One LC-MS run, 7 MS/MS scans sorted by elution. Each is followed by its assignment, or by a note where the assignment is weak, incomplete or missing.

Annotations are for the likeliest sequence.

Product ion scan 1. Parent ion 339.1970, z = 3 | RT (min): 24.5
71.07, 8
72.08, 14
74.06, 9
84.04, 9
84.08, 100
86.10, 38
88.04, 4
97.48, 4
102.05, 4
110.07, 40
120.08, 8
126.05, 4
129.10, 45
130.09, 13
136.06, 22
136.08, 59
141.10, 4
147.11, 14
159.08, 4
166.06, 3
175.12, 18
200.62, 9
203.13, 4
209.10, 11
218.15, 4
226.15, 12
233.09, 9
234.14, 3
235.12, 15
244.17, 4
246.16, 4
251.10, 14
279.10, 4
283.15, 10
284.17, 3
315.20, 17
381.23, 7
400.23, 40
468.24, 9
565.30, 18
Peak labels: 147.11 = y1; 74.06 = y1^2+; 234.14 = y2; 468.24 = y4; 565.30 = y5; 283.15 = y5^2+; 129.10 = y1-H2O; 130.09 = y1-NH3; 84.08 = Imm-K-NH3; 86.10 = Imm-L/I; 110.07 = Imm-H; 136.08 = Imm-Y
Sequences that fit:
- KIAHPAYSK at M+1	probable
Modifications: none
Matched intensity: 58%
Residues the ladder does not order: K1-H4, A6-Y7

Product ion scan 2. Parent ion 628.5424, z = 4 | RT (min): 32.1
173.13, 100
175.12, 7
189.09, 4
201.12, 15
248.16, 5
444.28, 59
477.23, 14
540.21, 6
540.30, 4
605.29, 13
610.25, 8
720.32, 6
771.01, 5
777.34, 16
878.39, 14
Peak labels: 477.23 = y4; 605.29 = y5; 720.32 = y6; 777.34 = y7; 878.39 = y8; 771.01 = y21^3+; 201.12 = b2; 173.13 = a2; 189.09 = internal ST
Sequences that fit:
- SLSTPQREESKDSTSTGN(+0.98)QSNEK	probable
Modifications: deamidation on N18
Precursor mass error: +1.5 ppm
Matched intensity: 68%
Residues the ladder does not order: S1-L2, S3-S15, S20-K23

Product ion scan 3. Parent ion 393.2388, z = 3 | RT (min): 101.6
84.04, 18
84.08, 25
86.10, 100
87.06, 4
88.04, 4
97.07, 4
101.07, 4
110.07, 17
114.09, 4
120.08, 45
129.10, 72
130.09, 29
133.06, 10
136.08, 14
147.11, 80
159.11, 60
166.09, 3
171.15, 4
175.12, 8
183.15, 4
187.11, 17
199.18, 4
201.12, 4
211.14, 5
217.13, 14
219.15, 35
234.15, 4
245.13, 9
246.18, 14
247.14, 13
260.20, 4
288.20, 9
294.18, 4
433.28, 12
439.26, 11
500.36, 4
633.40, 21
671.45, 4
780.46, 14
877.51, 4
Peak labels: 147.11 = y1; 433.28 = y4; 633.40 = y6; 780.46 = y7; 877.51 = y8; 439.26 = y8^2+; 187.11 = b2; 129.10 = y1-H2O; 130.09 = y1-NH3; 159.11 = a2; 183.15 = internal LP-CO; 201.12 = internal SI; 211.14 = internal LP; 217.13 = internal PF-CO; 245.13 = internal PF; 84.08 = Imm-K-NH3; 86.10 = Imm-L/I; 120.08 = Imm-F
Sequences that fit:
- SVLPFSITGKK at M+1	confident
Modifications: none
Matched intensity: 74%
Residues the ladder does not order: S1-V2, S6-I7, T8-K10

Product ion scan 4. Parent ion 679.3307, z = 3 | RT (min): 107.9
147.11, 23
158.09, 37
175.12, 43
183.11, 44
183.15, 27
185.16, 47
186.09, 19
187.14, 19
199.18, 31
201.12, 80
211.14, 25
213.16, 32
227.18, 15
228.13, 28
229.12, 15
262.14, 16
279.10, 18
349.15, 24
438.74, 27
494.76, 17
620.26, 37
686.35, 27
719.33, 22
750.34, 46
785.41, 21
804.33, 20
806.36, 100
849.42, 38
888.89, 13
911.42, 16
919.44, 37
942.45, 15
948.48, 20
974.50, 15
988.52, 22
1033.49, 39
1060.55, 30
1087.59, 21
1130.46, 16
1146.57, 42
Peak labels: 147.11 = y1; 262.14 = y2; 438.74 = y8^2+; 1060.55 = y10; 186.09 = b2; 349.15 = b3; 158.09 = a2
Sequences that fit:
- NAYVQFDHPSDSVSILDK at M+1	likely

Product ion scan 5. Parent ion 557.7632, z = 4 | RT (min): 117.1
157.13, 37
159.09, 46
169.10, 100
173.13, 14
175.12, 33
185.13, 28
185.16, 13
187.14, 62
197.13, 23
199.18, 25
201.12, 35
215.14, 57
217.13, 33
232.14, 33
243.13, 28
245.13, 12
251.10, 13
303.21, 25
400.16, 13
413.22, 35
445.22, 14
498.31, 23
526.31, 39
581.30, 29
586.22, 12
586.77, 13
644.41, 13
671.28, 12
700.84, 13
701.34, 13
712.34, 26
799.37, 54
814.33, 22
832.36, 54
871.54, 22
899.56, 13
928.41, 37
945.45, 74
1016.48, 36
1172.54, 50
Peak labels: 303.21 = y2; 581.30 = y4; 712.34 = y5; 799.37 = y6; 928.41 = y7; 1172.54 = y9; 586.77 = y9^2+; 185.13 = b2; 157.13 = a2; 400.16 = internal DFH
Sequences that fit:
- IADFHDLDKPFESMYDRK at M+1	probable
Modifications: none
Matched intensity: 25%
Residues the ladder does not order: I1-A2, D3-K9, P10-F11, Y15-D16, R17-K18

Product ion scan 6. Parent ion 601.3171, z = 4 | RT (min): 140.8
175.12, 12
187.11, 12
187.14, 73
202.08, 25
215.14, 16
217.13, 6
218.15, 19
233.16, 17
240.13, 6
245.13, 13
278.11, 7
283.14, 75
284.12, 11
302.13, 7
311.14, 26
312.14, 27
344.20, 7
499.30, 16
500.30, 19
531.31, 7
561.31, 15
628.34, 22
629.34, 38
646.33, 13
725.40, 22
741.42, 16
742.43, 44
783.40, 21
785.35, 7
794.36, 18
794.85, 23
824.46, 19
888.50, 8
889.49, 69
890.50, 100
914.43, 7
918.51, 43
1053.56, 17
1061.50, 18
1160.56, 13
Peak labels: 218.15 = y2; 531.31 = y5; 646.33 = y6; 783.40 = y7; 914.43 = y8; 1061.50 = y9; 1160.56 = y10; 725.40 = b6-H2O; 824.46 = b7-H2O
Sequences that fit:
- EQLKPFVVDSVVFMHN(+0.98)AIEAK	probable
Modifications: deamidation on N16
Precursor mass error: +1.7 ppm
Matched intensity: 15%
Residues the ladder does not order: E1-V11, A17-E19, A20-K21

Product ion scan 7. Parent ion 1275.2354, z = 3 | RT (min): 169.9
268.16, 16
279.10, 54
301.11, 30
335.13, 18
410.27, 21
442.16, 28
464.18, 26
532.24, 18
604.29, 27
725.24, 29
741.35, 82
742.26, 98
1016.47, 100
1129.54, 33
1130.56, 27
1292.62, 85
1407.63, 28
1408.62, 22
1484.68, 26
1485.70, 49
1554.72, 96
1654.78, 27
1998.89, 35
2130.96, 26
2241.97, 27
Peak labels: 604.29 = y5; 741.35 = y6; 1016.47 = y8; 1407.63 = y11; 1554.72 = y12; 1998.89 = y16; 1484.68 = y26^2+; 279.10 = b2; 442.16 = b3; 742.26 = b6; 1292.62 = b12; 725.24 = b6-NH3; 268.16 = internal IGP; 301.11 = internal GNE; 335.13 = internal YGN; 464.18 = internal YGNE
Sequences that fit:
- DYYGNEIGPLGISADQMTDEVFDYIFQHQDDVK at M+1	likely
- DYYGN(+0.98)EIGPLGISADQMTDEVFDYIFQHQDDVK	unlikely

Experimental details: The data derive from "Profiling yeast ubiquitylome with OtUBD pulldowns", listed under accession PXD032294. Species of origin: Saccharomyces cerevisiae. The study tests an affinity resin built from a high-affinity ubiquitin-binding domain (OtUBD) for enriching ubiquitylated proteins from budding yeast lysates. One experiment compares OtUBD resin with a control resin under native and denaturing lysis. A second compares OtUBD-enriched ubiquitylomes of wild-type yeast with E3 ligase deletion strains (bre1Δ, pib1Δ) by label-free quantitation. Experimental condition: material: whole cell lysate, affinity pulldown eluate; medium: YPD; time: mid-exponential phase. Proteolytic enzyme: trypsin. Mass spectrometer: Q Exactive.